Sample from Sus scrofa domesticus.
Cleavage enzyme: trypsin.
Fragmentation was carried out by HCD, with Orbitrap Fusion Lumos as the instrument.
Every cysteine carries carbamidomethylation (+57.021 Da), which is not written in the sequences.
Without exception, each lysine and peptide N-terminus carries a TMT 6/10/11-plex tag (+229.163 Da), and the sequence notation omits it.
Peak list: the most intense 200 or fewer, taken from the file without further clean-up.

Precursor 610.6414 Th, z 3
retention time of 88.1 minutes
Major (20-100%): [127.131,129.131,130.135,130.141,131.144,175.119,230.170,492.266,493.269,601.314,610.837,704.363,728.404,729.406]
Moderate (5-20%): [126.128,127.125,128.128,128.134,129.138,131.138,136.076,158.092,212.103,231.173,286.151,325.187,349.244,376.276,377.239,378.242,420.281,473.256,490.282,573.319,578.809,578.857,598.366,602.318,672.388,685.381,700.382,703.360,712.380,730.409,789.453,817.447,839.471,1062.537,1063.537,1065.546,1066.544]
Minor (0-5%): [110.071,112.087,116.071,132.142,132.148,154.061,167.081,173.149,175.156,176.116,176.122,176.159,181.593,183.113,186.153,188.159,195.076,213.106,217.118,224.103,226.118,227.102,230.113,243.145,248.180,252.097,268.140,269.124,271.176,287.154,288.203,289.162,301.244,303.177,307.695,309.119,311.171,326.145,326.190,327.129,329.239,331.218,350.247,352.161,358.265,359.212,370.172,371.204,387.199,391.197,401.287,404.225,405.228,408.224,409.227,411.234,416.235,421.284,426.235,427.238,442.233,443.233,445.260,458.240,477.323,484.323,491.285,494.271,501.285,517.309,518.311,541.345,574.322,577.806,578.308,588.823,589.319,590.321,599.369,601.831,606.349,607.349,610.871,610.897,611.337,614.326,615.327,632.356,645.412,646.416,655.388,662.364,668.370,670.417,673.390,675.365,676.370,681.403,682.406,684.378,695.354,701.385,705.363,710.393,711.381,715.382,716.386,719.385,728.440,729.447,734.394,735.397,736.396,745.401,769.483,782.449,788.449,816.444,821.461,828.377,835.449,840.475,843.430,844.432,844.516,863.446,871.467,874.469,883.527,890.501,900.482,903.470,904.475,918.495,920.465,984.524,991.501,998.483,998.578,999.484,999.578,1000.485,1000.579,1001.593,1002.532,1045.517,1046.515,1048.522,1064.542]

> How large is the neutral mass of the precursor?
1828.902 Da, the result of (m/z minus 1.00728) times 3.

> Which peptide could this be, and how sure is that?
EGGQVYGTM(+15.99)GGM(+15.99)LIR [high, 98%]

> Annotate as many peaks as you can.
imm(R-NH3) 112.087; tag reporter 126.128; tag reporter 127.125; tag reporter 127.131; tag reporter 128.128; tag reporter 128.134; tag reporter 129.131; tag reporter 129.138; tag reporter 130.135; tag reporter 130.141; tag reporter 131.138; tag reporter 131.144; tag reporter M+1 132.142; tag reporter M+1 132.148; imm(Y) 136.076; y1-NH3 158.092; y1 175.119; y1 M+1 176.122; tag ion 230.170; tag ion M+1 231.173; y2-NH3 271.176; y2 288.203; y5(2+) 303.177; a1 331.218; b1 359.212; y3 401.287; b2 416.235; a3 445.260; b3 473.256; y4-CH4SO 484.323; y5-CH4SO 541.345; a4 573.319; a4 M+1 574.322; y6-CH4SO 598.366; y6-CH4SO M+1 599.369; b4 601.314; b4 M+1 602.318; y6 662.364; a5 672.388; a5 M+1 673.390; b5 700.382; b5 M+1 701.385; y7-CH4SO 745.401; a6 835.449; b6 863.446; y9-CH4SO 903.470; y9-CH4SO M+1 904.475; b7 920.465
Probable second peptide in the scan: FDPNLTQR, charge 2, m/z 610.34; its peaks: y3 404.225; b2 492.266; y4 517.309; b3 589.319; b4 703.360; y6 728.404; b5 816.444; y7 843.430